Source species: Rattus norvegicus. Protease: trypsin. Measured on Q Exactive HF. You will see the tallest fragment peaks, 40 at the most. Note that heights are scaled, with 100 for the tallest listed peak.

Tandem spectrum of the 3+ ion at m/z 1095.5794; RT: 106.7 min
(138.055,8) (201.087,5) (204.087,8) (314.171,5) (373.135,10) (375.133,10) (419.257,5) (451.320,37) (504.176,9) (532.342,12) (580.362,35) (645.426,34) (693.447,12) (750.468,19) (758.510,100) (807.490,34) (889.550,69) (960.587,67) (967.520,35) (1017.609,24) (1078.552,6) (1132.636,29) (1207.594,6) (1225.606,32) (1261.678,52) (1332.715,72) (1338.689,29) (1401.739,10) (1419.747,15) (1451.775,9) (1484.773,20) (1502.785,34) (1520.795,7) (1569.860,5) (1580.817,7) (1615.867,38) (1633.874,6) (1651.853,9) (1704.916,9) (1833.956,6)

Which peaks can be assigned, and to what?
451.320,y1 +K[TMTpro]
580.362,y2 +E
693.447,y3 +L
750.468,y4 +G
807.490,y5 +G
967.520,y6 +C[Carbamidomethyl]
1225.606,y8 +EE
1338.689,y9 +I
1451.775,y10 +I
1580.817,y11 +E
1651.853,y12 +A
419.257,b1 +[TMTpro]-N
532.342,b2 +I
645.426,b3 +L
758.510,b4 +I
889.550,b5 +M
960.587,b6 +A
1017.609,b7 +G
1132.636,b8 +D
1261.678,b9 +E
1332.715,b10 +A
1419.747,b11 +S
1520.795,b12 +T
1633.874,b13 +I
1704.916,b14 +A
1833.956,b15 +E
1078.552,y7-H2O
1207.594,y8-H2O
1401.739,b11-H2O
1502.785,b12-H2O
1615.867,b13-H2O
201.087,EA internal
314.171,IAE internal
373.135,AGDE internal
375.133,MAGD internal

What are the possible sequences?
[TMTpro]-NILIMAGDEASTIAEIIEEC[Carbamidomethyl]GGLEK[TMTpro]
Match probability: 99%

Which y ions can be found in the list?
y1, y2, y3, y4, y5, y6, y8, y9, y10, y11 and y12.

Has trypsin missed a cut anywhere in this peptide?
It has none.